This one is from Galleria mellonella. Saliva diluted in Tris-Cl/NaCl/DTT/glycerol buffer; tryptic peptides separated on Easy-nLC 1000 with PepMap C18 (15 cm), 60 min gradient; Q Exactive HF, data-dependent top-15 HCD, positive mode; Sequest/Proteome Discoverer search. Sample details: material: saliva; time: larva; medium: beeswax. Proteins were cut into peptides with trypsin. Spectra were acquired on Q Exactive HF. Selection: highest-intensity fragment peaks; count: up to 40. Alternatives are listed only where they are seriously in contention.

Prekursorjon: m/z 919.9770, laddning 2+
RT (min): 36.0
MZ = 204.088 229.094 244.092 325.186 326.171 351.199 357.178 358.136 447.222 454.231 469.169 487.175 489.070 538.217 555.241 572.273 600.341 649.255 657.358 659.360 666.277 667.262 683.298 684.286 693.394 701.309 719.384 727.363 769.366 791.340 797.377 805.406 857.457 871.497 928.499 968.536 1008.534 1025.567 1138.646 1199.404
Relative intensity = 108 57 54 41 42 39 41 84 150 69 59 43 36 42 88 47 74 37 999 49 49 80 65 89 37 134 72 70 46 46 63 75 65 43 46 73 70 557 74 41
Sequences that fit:
#1 LTENNEIPASIPINE[Carbamidomethyl]K - outside chance, 35%
Neutral mass: 1837.939 Da
Peak identities: 229.094 = internal-NN, 244.092 = internal-EN, 325.186 = internal-PIN, 326.171 = b3-18, 357.178 = internal-NEI, 358.136 = internal-ENN, 447.222 = y3, 454.231 = internal-NEIP, 555.241 = b5-17, 572.273 = b5, 657.358 = y5, 683.298 = b6-18, 684.286 = b6-17, 701.309 = b6, 797.377 = b7-17, 857.457 = y7, 928.499 = y8, 1008.534 = y9-17, 1025.567 = y9, 1138.646 = y10